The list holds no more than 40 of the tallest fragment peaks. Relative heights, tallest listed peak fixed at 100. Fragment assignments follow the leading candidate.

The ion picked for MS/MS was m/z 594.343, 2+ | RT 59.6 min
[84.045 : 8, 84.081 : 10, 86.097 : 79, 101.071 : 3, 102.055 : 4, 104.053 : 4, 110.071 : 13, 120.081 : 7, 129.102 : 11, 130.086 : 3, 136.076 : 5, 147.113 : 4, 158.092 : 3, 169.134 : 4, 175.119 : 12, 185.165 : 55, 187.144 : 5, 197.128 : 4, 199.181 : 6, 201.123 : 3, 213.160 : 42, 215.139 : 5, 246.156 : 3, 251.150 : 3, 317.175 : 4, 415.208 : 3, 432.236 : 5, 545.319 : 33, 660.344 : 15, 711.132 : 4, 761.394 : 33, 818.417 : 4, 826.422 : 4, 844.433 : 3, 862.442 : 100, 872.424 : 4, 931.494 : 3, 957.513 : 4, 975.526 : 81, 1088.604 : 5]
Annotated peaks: 175.119 -> y(1) +R | 246.156 -> y(2) +A | 432.236 -> y(3) +W | 545.319 -> y(4) +L | 660.344 -> y(5) +D | 761.394 -> y(6) +T | 862.442 -> y(7) +T | 975.526 -> y(8) +I | 1088.604 -> y(9) +L | 213.160 -> b(2) +VL | 158.092 -> y(1)-NH3 | 415.208 -> y(3)-NH3 | 844.433 -> y(7)-H2O | 957.513 -> y(8)-H2O | 185.165 -> a(2) | 187.144 -> internal IT-CO | 197.128 -> internal IT-H2O | 215.139 -> internal IT | 86.097 -> immonium L/I
Possible identities: {"VLITTDLWAR": "confident, 99%"}
Molecular formula: C55H90N14O15
Cleavages seen: 9 of 9
Source protein: RNA helicase (G4VEF4)
Residues: 320-329
Taxon: Schistosoma mansoni
Observed mass: 1186.671 Da

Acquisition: Taxonomy: Schistosoma mansoni. The sample was digested using trypsin.